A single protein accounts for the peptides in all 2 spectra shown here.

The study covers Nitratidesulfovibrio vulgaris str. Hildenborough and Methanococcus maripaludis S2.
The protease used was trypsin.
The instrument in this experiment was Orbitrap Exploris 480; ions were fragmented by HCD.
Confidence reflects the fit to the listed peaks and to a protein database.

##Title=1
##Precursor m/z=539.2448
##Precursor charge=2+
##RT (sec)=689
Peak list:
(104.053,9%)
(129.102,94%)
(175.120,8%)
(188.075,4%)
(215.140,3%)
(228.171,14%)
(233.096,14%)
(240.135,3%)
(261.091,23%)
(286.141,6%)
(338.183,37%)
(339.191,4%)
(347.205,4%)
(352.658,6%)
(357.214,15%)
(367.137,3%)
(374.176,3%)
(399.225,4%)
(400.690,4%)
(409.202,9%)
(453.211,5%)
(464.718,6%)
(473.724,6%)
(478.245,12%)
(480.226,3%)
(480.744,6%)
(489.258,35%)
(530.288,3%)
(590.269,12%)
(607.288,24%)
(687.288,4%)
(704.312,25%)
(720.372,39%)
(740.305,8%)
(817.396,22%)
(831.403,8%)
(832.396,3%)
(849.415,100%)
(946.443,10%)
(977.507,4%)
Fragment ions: 175.120 y1; 338.183 y2; 453.211 y3; 590.269 y4; 704.312 y5; 352.658 y5++; 817.396 y6; 409.202 y6++; 946.443 y7; 473.724 y7++; 261.091 b2; 374.176 b3; 740.305 b6; 687.288 y5-NH3; 400.690 y6-NH3++; 464.718 y7-H2O++; 233.096 a2; 367.137 int. NHD; 104.053 Imm-M
Suggested sequence: MEINHDYR
Reliability: 99%
Probably co-isolated: VKEIEMATR [z=2] - 228.171 b2; 347.205 y3; 357.214 b3; 478.245 y4; 607.288 y5; 720.372 y6; 849.415 y7; 977.507 y8

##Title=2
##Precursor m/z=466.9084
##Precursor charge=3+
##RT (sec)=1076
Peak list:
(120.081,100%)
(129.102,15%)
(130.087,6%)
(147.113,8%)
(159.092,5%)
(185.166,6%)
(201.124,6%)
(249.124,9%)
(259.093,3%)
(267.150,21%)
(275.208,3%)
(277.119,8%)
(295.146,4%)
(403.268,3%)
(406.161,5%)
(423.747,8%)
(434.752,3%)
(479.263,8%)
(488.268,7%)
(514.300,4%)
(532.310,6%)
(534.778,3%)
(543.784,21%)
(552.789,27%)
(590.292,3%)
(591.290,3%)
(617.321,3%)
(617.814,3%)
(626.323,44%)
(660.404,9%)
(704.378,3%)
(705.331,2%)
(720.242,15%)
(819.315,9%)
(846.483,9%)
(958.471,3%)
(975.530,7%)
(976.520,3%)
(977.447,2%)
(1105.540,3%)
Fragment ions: 147.113 y1; 275.208 y2; 403.268 y3; 532.310 y4; 660.404 y5; 846.483 y6; 423.747 y6++; 975.530 y7; 488.268 y7++; 552.789 y8++; 626.323 y9++; 295.146 b2; 129.102 y1-H2O; 130.087 y1-NH3; 514.300 y4-H2O; 479.263 y7-H2O++; 543.784 y8-H2O++; 617.321 y9-H2O++; 617.814 y9-NH3++; 267.150 a2; 249.124 int. FE-CO; 259.093 int. EE; 277.119 int. FE; 406.161 int. FEE; 120.081 Imm-F; 159.092 Imm-W
Suggested sequence: FFEEWKEQKK
Reliability: 99%

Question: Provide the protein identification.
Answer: Alanine--tRNA ligase (alaS, P61710, Methanococcus maripaludis).

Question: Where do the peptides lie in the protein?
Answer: MEINHDYR (1-8), FFEEWKEQKK (769-778).

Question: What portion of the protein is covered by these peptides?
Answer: They account for 18 of the protein's 892 residues (2%).